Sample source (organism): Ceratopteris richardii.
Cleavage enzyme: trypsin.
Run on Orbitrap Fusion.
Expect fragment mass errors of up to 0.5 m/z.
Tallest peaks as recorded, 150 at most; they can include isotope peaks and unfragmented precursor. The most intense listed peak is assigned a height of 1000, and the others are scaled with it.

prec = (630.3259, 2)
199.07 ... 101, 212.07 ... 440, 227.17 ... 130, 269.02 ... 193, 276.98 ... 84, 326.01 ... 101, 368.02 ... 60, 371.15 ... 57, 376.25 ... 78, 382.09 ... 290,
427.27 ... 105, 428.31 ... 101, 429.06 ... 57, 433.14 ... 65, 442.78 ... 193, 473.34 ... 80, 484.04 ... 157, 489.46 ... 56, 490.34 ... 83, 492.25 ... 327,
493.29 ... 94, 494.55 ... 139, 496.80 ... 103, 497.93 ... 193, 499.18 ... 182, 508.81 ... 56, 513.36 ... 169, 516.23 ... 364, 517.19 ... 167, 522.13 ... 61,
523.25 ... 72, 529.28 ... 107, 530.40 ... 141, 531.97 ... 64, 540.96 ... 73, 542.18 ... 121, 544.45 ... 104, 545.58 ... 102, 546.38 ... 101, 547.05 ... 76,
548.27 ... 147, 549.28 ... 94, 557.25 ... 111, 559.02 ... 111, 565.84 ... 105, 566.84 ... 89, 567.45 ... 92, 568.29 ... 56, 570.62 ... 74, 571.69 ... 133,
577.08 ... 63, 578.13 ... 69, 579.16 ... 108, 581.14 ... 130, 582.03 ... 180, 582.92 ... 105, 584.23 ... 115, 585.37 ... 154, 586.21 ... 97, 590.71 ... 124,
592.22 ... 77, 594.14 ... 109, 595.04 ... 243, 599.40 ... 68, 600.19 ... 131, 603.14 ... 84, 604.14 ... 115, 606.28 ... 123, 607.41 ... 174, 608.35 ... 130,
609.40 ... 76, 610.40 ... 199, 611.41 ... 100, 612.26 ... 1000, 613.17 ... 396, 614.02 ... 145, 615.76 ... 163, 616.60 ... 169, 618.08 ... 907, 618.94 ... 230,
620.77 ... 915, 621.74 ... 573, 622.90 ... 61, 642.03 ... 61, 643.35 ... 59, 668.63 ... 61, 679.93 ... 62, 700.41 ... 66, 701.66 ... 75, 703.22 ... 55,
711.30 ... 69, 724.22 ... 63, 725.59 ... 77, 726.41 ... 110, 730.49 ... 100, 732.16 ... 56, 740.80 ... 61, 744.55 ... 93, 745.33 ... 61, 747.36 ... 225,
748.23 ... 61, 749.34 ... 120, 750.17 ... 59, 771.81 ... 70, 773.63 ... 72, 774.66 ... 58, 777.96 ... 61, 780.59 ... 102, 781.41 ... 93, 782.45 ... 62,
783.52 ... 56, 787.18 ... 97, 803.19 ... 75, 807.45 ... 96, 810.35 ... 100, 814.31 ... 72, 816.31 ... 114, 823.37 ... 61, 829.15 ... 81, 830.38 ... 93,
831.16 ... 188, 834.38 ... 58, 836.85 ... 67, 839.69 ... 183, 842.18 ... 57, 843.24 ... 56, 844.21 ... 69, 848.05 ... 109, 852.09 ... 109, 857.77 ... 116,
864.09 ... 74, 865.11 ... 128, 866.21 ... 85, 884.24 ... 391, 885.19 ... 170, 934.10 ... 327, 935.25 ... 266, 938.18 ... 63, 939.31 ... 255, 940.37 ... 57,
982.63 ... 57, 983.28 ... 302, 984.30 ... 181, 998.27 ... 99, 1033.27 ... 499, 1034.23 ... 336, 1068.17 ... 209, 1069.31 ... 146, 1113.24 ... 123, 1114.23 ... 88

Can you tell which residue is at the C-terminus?
K, lysine.

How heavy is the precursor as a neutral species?
Mass (neutral) 1258.637 Da, computed as (m/z − 1.00728) × 2.

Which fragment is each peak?
y5 at 618.08, y7 at 884.24, y8^2 at 492.25, y8 at 983.28, y5 13C at 618.94, y6 at 747.36, y8 13C at 984.30, b9 at 1113.24, b8 at 998.27, b9 13C at 1114.23, b2 at 276.98, b3 at 376.25, y6 13C at 748.23, b5 at 642.03

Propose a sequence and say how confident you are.
YLVHEWGIDK (prob. 99%)

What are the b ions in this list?
b2, b3, b5, b8 and b9.